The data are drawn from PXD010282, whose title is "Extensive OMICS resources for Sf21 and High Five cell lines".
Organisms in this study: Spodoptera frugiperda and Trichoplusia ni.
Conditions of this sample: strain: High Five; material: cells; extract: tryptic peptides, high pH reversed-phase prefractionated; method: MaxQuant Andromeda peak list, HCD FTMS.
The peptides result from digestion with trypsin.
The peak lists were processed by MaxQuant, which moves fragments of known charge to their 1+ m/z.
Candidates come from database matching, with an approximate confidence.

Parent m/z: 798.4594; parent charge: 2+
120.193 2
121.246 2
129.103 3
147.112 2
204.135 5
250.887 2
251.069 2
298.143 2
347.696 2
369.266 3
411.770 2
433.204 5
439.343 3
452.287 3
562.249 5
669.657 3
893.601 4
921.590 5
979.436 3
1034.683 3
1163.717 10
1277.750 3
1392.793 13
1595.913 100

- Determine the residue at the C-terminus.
  That is lysine (K).

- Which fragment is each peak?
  [(147.112, "y1 +K"), (204.135, "y2 +G"), (433.204, "y4 +ND"), (562.249, "y5 +E"), (369.266, "b3 +VLR"), (411.770, "b8(2+)"), (921.590, "b9 +V"), (1034.683, "b10 +I"), (1163.717, "b11 +E"), (1277.750, "b12 +N"), (1392.793, "b13 +D"), (129.103, "y1-18"), (452.287, "b9-18(2+)"), (893.601, "a9"), (1595.913, "parent")]

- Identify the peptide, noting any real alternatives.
  VLRPGVVTVIENDGK - firm, 99%

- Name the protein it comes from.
  F-ATPase delta subunit (LOC113497650, A0A7E5VYC2, Trichoplusia ni), residues 70 to 84.

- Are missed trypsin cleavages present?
  Zero missed sites.

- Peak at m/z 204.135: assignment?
  The peak at m/z 204.135 is y2: the last 2 residues (GK), charge 1+.